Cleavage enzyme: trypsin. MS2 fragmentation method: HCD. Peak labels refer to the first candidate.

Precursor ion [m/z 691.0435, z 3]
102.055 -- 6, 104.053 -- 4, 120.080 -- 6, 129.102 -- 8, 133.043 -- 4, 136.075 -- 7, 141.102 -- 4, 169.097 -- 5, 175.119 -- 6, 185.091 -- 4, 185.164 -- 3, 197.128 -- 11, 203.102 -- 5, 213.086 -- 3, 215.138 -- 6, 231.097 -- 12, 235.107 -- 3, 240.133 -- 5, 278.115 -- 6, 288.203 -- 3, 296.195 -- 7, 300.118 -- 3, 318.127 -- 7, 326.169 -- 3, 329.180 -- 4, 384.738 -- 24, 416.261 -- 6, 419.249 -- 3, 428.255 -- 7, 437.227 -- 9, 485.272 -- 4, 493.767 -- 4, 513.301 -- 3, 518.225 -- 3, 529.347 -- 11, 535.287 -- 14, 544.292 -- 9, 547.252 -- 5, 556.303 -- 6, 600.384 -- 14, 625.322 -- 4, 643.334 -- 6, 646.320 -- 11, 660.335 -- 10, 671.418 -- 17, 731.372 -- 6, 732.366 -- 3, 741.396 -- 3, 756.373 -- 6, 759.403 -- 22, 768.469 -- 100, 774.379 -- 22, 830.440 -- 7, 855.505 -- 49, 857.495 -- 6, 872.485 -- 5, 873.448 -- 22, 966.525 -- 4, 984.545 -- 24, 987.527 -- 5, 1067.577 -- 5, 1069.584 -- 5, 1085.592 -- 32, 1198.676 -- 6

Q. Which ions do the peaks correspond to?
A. 175.119 = y1 +R, 288.203 = y2 +L, 416.261 = y3 +Q, 529.347 = y4 +L, 600.384 = y5 +A, 671.418 = y6 +A, 768.469 = y7 +P, 384.738 = y7++, 855.505 = y8 +S, 428.255 = y8++, 984.545 = y9 +E, 1085.592 = y10 +T, 1198.676 = y11 +I, 485.272 = b4, 556.303 = b5 +A, 643.334 = b6 +S, 774.379 = b7 +M, 873.448 = b8 +V, 437.227 = b8++, 493.767 = b9++ +I, 544.292 = b10++ +T, 419.249 = y8-H2O++, 966.525 = y9-H2O, 1067.577 = y10-H2O, 625.322 = b6-H2O, 756.373 = b7-H2O, 535.287 = b10-H2O++, 141.102 = int PA-CO, 169.097 = int PA, 185.091 = int SP, 197.128 = int IT-H2O, 203.102 = int TE-CO, 213.086 = int TE-H2O, 215.138 = int IT, 231.097 = int TE, 240.133 = int PAA, 300.118 = int TES-H2O, 318.127 = int TES, 329.180 = int KEA, 102.055 = imm(E), 104.053 = imm(M)

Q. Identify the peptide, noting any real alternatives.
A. (carb)-ALKEASMVITESPAALQLR
Probability correct: 99%

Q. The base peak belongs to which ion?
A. The peak at m/z 768.469 belongs to y7, i.e. the last 7 residues (PAALQLR), charge 1+.